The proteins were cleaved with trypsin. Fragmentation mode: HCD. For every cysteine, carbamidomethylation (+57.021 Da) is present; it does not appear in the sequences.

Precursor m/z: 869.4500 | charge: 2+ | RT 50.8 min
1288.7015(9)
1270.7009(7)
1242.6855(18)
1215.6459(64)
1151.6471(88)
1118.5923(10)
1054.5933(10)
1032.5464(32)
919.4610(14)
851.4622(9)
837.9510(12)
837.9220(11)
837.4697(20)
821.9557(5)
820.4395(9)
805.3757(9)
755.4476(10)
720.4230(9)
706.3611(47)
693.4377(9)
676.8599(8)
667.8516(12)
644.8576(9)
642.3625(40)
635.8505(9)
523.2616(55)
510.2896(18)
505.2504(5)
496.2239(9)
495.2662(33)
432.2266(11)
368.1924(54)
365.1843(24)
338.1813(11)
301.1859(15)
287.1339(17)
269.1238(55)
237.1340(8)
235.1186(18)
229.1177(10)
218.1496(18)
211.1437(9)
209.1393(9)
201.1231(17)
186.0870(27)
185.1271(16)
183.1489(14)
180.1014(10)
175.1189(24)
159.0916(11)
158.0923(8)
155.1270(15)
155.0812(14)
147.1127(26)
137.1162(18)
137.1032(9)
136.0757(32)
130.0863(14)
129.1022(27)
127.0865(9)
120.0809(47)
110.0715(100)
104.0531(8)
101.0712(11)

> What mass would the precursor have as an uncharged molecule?
The calculation (m/z − 1.00728) × 2 returns 1736.885 Da.

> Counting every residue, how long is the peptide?
Residues: 16.

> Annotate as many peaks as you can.
M immonium at 104.0531, H immonium at 110.0715, internal-PG-28 at 127.0865, y1-18 at 129.1022, y1-17 at 130.0863, y1 at 147.1127, internal-PG at 155.0812, a2 at 158.0923, internal-LP-28 at 183.1489, b2 at 186.0870, y2-17 at 201.1231, internal-VH-28 at 209.1393, internal-LP at 211.1437, y2 at 218.1496, internal-HP at 235.1186, internal-VH at 237.1340, b3-18 at 269.1238, b3 at 287.1339, y3-64 at 301.1859, internal-TVH at 338.1813, y3 at 365.1843, b4-18 at 368.1924, y4-64 at 432.2266, a5 at 495.2662, y4 at 496.2239, b5-18 at 505.2504, internal-PGLEL at 510.2896, b5 at 523.2616, y6-64 at 642.3625, y12-64^2+ at 644.8576, y12-18^2+ at 667.8516, y12^2+ at 676.8599, y6 at 706.3611, y7-64 at 755.4476, b9 at 919.4610, b10 at 1032.5464, y10-64 at 1054.5933, y10 at 1118.5923, y11-64 at 1151.6471, y11 at 1215.6459, b12 at 1242.6855, y12-64 at 1288.7015

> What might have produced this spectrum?
* NATVHPGLELPLMM[+15.9949]AK (85%)

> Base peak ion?
m/z: 110.0715 | Ion: H immonium | Description: the immonium ion of histidine

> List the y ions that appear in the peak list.
y1, y2, y3, y4, y6, y10, y11 and y12.

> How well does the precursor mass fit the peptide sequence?
A theoretical m/z of 869.4550 puts the error at -5.7 ppm.